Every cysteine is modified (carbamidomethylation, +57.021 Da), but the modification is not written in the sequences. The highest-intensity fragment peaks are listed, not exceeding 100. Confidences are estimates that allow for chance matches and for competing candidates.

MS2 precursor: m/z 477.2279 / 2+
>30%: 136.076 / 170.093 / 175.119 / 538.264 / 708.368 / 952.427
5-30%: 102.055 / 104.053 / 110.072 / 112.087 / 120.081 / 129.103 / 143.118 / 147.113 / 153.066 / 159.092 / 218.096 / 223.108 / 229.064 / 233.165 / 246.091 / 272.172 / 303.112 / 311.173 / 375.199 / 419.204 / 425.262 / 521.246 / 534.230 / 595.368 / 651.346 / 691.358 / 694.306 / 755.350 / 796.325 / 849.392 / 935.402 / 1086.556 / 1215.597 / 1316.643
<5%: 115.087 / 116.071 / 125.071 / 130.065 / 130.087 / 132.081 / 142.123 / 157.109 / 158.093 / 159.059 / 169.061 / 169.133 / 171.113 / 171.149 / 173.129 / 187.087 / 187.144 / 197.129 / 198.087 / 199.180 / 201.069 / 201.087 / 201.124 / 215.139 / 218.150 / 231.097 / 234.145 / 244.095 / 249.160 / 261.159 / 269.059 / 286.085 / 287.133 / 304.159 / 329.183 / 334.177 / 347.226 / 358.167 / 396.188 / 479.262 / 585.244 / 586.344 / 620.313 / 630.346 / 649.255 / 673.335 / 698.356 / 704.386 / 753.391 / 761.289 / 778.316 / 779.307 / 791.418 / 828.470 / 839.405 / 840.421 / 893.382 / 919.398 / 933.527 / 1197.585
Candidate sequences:
* NMGLYAER (secure, 99%)
Modifications: none | Theoretical neutral mass: 952.4437 Da | Mass error: -2.5 ppm | Intensity explained: 39% | Bond coverage: 7 of 7 | Precursor neutral mass: 952.441 Da
Explained peaks:
- y1, 175.119
- y2, 304.159
- y3, 375.199
- y4, 538.264
- y5, 651.346
- y6, 708.368
- y7, 839.405
- b2, 246.091
- b3, 303.112
- y1-H2O, 157.109
- y1-NH3, 158.093
- y2-NH3, 287.133
- b2-NH3, 229.064
- b3-NH3, 286.085
- a2, 218.096
- internal GLY, 334.177
- immonium E, 102.055
- immonium M, 104.053
- immonium R-NH3, 112.087
- immonium Y, 136.076

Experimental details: Sample from Trypanosoma brucei. The sample: material: cells; time: bloodstream form. The protease here was trypsin. The spectra were recorded on Q Exactive. Fragment peaks have been charge-reduced to 1+ wherever their charge could be determined.